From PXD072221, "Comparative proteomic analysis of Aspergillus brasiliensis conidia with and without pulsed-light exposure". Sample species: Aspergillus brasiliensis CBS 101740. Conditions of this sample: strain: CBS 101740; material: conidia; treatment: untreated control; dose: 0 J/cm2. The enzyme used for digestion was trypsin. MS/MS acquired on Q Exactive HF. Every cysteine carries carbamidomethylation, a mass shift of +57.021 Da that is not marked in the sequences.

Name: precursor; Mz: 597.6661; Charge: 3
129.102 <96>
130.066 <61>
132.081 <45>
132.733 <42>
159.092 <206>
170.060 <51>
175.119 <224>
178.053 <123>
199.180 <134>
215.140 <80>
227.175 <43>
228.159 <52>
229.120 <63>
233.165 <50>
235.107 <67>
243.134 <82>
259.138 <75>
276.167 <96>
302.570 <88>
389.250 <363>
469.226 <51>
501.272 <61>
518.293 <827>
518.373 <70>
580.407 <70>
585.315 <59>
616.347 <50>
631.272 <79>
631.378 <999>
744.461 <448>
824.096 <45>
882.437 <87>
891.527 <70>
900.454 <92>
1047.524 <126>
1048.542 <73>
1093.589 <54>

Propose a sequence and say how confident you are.
- WNKGVLDSFLIEITR, confident

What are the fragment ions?
159.09 (imm W), 175.12 (y1), 199.18 (internal LI-CO), 215.14 (internal IT), 227.18 (internal LI), 229.12 (internal LD), 235.11 (internal SF), 243.13 (internal IE), 259.14 (y2-NH3), 276.17 (y2), 389.25 (y3), 501.27 (y4-NH3), 518.29 (y4), 585.32 (b5), 631.38 (y5), 744.46 (y6), 882.44 (b8-H2O), 891.53 (y7), 900.45 (b8), 1047.52 (b9), 1093.59 (y9)

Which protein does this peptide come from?
6-phosphogluconate dehydrogenase, decarboxylating (ASPBRDRAFT_70964, A0A1L9V0W5), residues 242 to 256.

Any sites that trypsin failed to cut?
Count: 1. Location: after K3.